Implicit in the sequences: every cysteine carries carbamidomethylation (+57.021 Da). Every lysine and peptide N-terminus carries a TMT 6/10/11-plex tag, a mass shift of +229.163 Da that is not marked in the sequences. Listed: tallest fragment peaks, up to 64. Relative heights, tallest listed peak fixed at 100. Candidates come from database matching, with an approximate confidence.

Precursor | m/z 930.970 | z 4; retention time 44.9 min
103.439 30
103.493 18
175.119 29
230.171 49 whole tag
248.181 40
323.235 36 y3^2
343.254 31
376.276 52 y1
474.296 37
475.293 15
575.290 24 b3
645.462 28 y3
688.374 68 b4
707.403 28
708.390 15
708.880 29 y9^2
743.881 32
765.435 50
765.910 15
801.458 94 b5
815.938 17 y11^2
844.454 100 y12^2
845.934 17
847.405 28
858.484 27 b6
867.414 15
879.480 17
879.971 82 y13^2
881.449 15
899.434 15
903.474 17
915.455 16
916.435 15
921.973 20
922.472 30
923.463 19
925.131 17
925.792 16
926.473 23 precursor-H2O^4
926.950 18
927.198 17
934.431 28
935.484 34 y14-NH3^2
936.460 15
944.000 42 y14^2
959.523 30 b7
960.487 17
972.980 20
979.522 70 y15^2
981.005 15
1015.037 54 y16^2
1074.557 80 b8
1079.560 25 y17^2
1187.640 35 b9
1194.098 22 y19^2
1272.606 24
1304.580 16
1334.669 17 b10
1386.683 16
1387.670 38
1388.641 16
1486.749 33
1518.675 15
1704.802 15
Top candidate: ESELLGTDLM(+15.99)NDEAAQAGTLHFNEEDLRK [99%]
PTMs: oxidation on M10 | Share of listed intensity explained: 54% | Bond coverage: 18 of 28 | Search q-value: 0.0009 | Observed mass: 3719.851 Da | Order not fixed by the main ion series: E1-E3, N11-D12, T19-L20, H21-D26, L27-R28

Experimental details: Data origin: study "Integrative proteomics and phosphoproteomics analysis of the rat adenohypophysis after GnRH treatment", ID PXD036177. This one is from Rattus norvegicus. The sample: material: adenohypophysis; multiplexed conditions: negative control and GnRH (gonadorelin) treated. The peptides result from digestion with trypsin. Fragmentation by HCD; spectra measured on Q Exactive HF.